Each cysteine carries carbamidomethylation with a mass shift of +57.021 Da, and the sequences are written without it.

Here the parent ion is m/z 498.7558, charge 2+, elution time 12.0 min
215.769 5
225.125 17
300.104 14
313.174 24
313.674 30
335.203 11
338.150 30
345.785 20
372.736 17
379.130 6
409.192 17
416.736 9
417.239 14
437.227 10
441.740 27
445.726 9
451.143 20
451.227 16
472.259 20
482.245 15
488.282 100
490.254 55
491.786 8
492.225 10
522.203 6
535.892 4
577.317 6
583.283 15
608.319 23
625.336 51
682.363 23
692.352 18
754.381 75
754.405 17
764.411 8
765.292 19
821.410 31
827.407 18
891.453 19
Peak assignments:
m/z 225.125: b2-H2O+
m/z 313.174: y5++
m/z 417.239: y3+
m/z 451.227: internal LEHA
m/z 488.282: y4+
m/z 608.319: y5-NH3+
m/z 625.336: y5+
m/z 754.381: y6+
Best candidate: ELEHALER
Conf.: fairly high
Mods: none
Theoretical neutral mass: 995.5036 Da
Explained intensity: 38%
From protein: Porphobilinogen deaminase (HMBS, Q2KIN5)
Residues: 80-87
Species: Bos taurus
Neutral mass: 995.497 Da

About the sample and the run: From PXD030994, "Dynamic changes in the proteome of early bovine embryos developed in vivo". In terms of species, the sample is from Bos taurus. Recorded for this sample: strain: Holstein (donor dams); material: pooled embryos; setting: developed in vivo; time: blastocyst. Proteolysis was carried out with trypsin. Acquisition instrument: timsTOF Pro.